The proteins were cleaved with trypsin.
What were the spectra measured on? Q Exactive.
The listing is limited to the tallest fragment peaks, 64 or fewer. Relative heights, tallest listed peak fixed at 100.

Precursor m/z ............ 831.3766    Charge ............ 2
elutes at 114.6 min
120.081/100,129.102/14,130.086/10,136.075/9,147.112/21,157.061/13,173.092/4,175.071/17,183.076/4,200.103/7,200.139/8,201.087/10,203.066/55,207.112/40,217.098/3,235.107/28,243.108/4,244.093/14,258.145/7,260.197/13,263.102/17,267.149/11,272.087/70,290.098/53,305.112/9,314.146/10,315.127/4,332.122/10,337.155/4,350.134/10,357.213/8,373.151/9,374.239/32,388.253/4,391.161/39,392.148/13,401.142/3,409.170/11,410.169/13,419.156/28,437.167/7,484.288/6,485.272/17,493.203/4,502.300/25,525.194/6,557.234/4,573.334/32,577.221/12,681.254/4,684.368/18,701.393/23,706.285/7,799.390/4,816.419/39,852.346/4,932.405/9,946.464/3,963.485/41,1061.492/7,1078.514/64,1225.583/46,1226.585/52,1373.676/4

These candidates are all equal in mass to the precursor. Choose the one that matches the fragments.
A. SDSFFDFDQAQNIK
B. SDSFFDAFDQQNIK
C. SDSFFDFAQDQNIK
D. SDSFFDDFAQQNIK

Select A (SDSFFDFDQAQNIK). b and y ions matched in the spectrum: 13 for A, 10 for B, 11 for C and 11 for D.

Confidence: 99%
Peak labels:
120.081  imm(F)
272.087  b3-H2O
1078.514  y9
203.066  b2
290.098  b3
1226.585  y10 13C
1225.583  y10
963.485  y8
207.112  internal SF-CO
391.161  internal FDQ
816.419  y7
374.239  y3
573.334  y5
419.156  b4-H2O
235.107  internal SF
502.300  y4
701.393  y6
147.112  y1
684.368  y6-NH3
263.102  internal FD
175.071  a2
485.272  y4-NH3
244.093  internal DQ
129.102  y1-H2O
260.197  y2
410.169  internal FFD
409.170  a4
130.086  y1-NH3
350.134  internal DSF
314.146  internal AQN
332.122  internal DSF-H2O
357.213  y3-NH3
1061.492  y9-NH3
437.167  b4
200.103  internal QA
525.194  internal FDFD
484.288  y4-H2O
557.234  internal FFDF
681.254  b6-H2O
243.108  internal QN
315.127  internal DQA
799.390  y7-NH3
946.464  y8-NH3
217.098  internal SF-H2O